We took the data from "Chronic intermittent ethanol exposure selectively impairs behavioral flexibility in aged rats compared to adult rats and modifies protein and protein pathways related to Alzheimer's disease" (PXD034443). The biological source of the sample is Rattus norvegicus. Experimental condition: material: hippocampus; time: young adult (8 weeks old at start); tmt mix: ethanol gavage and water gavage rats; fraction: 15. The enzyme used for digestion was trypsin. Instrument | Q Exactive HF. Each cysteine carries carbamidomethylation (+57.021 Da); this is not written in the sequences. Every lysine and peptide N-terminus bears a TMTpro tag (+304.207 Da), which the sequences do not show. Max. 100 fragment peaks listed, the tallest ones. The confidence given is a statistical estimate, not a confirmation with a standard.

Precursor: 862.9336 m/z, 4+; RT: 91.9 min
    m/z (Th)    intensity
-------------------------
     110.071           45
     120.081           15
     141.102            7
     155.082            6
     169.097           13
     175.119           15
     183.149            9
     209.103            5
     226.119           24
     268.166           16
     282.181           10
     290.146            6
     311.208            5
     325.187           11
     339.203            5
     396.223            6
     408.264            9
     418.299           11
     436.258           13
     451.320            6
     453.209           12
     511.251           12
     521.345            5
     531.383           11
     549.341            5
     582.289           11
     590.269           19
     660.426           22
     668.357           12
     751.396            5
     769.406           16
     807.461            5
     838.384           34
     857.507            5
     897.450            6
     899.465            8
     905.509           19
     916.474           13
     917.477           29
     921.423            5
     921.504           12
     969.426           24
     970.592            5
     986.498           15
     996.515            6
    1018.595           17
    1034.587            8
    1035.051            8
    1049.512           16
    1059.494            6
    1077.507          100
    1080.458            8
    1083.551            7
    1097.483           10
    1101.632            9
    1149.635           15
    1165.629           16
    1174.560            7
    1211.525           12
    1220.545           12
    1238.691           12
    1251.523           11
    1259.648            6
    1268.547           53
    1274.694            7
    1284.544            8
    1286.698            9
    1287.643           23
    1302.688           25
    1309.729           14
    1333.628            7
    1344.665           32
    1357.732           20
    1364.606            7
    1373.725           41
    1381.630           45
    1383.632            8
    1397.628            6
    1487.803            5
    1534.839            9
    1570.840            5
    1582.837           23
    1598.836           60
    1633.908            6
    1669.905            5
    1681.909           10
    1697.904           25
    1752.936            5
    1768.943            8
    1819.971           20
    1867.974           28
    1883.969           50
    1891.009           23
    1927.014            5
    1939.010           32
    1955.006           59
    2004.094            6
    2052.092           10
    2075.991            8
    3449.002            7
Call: LLEM(ox)NLMHAPQVADAILGNQMFTHYDR, probable, 95%
Modifications: oxidation on M4; Molecular formula: C145[13C]7H239N39[15N]2O44S3; Precursor mass error: -0.3 ppm; Intensity explained: 58%; Backbone bonds with an ion: 24 of 26; From protein: Clathrin heavy chain 1 (Cltc, P11442); Protein's organism: Rattus norvegicus; Residues the ladder does not order: P10-Q11, F22-T23
Assigned peaks:
y1	175.119
y2	290.146
y3	453.209
y4	590.269
y6	838.384
y7	969.426
y8	1097.483
y9	1211.525
y10	1268.547
y11	1381.630
y18	2075.991
b1	418.299
b2	531.383
b3	660.426
b4	807.461
b5	921.504
b6	1034.587
b7	1165.629
b8	1302.688
b9	1373.725
b11	1598.836
b12	1697.904
b13	1768.943
b14	1883.969
b15	1955.006
y8-NH3	1080.458
y10-NH3	1251.523
y11-NH3	1364.606
b5-CH4SO	857.507
b6-CH4SO	970.592
b7-CH4SO	1101.632
b8-CH4SO	1238.691
b9-CH4SO	1309.729
b11-CH4SO	1534.839
b12-CH4SO	1633.908
b14-CH4SO	1819.971
b15-CH4SO	1891.009
b16-CH4SO	2004.094
a8	1274.694
a11	1570.840
a12	1669.905
a15	1927.014
internal-AP-CO	141.102
internal-AP	169.097
internal-HA	209.103
internal-PQ	226.119
internal-PQV	325.187
internal-APQV	396.223
internal-PQVAD	511.251
internal-PQVADA	582.289
imm H	110.071
imm F	120.081